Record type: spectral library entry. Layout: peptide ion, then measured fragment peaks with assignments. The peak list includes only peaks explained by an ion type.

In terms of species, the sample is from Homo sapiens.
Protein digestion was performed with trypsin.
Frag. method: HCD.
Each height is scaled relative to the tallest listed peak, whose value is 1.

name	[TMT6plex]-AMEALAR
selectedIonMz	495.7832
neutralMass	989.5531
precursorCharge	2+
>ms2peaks
112.087/0.13 "Imm-R-NH3"
158.092/0.27 "y1-NH3"
175.119/1.00 "y1"
229.130/0.10 "y2-NH3"
230.170/0.44 "tag ion"
246.156/0.03 "y2"
273.212/0.10 "a1"
301.207/0.11 "b1"
332.127/0.05 "internal MEA"
430.277/0.12 "y4"
432.249/0.08 "b2"
533.294/0.03 "a3"
561.290/0.28 "b3"
604.332/0.06 "a4"
632.326/0.42 "b4"
690.359/0.08 "y6"
717.413/0.05 "a5"
745.410/0.16 "b5"
Certainty: high

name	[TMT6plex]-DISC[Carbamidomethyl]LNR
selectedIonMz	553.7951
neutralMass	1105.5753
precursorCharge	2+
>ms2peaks
112.087/0.23 "Imm-R-NH3"
133.043/0.31 "Imm-C(cam)"
157.108/0.04 "y1-H2O"
158.092/0.21 "y1-NH3"
175.119/1.00 "y1"
183.113/0.03 "internal IS-H2O"
201.124/0.04 "internal IS"
228.134/0.04 "internal LN"
230.170/0.50 "tag ion"
246.127/0.07 "internal C[Carbamidomethyl]L-CO"
248.070/0.09 "internal SC[Carbamidomethyl]"
272.135/0.24 "y2-NH3"
274.122/0.03 "internal C[Carbamidomethyl]L"
289.162/0.08 "y2"
343.143/0.06 "internal ISC[Carbamidomethyl]-H2O"
345.197/0.55 "b1"
361.154/0.06 "internal ISC[Carbamidomethyl]"
385.219/0.07 "y3-NH3"
402.245/0.08 "y3"
430.286/0.15 "a2"
458.281/0.27 "b2"
474.239/0.09 "internal ISC[Carbamidomethyl]L"
517.318/0.05 "a3"
527.302/0.20 "b3-H2O"
544.787/0.09 "p-H2O++"
562.274/0.07 "y4"
632.280/0.04 "y5-NH3"
649.308/0.20 "y5"
677.349/0.34 "a4"
687.334/0.13 "b4-H2O"
705.344/0.74 "b4"
744.379/0.05 "y6-H2O"
745.364/0.08 "y6-NH3"
762.392/0.87 "y6"
790.434/0.12 "a5"
818.428/0.18 "b5"
Certainty: high

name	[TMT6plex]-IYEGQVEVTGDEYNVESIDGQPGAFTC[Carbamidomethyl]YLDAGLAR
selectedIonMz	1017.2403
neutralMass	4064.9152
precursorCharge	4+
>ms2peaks
120.081/0.22 "Imm-F"
136.076/0.25 "Imm-Y"
145.061/0.05 "internal GD-CO"
155.082/0.18 "internal PG"
173.056/0.13 "internal GD"
173.129/0.10 "internal VT-CO"
175.119/0.26 "y1"
183.113/0.08 "internal VT-H2O"
186.088/0.09 "internal GQ"
186.124/0.08 "internal NV-CO"
201.124/0.19 "internal VT"
214.119/0.09 "internal NV"
226.119/0.31 "internal QP"
229.118/0.20 "internal VE"
230.170/0.22 "tag ion"
245.077/0.08 "internal DE"
256.093/0.07 "internal TGD-H2O"
274.104/0.13 "internal TGD"
278.113/0.14 "internal YN"
301.115/0.07 "internal DGQ"
343.254/0.23 "b1"
373.188/0.06 "internal PGAF"
403.146/0.08 "internal TGDE"
416.261/0.14 "y4"
487.298/0.62 "y5"
506.318/0.17 "b2"
602.325/0.17 "y6"
635.360/0.32 "b3"
692.380/0.20 "b4"
715.409/0.23 "y7"
747.366/0.07 "y14-H2O++"
756.376/0.16 "y14++"
792.446/0.17 "a5"
820.440/1.00 "b5"
878.472/0.20 "y8"
891.511/0.08 "a6"
919.508/0.49 "b6"
1038.511/0.28 "y9"
1048.552/0.87 "b7"
1139.551/0.36 "y10"
1147.623/0.27 "b8"
1248.665/0.14 "b9"
1286.619/0.23 "y11"
1357.657/0.09 "y12"
1414.677/0.13 "y13"
1420.708/0.10 "b11"
1493.709/0.06 "y14-H2O"
1511.733/0.64 "y14"
1549.749/0.09 "b12"
1696.811/0.12 "y16"
1811.837/0.09 "y17"
Certainty: high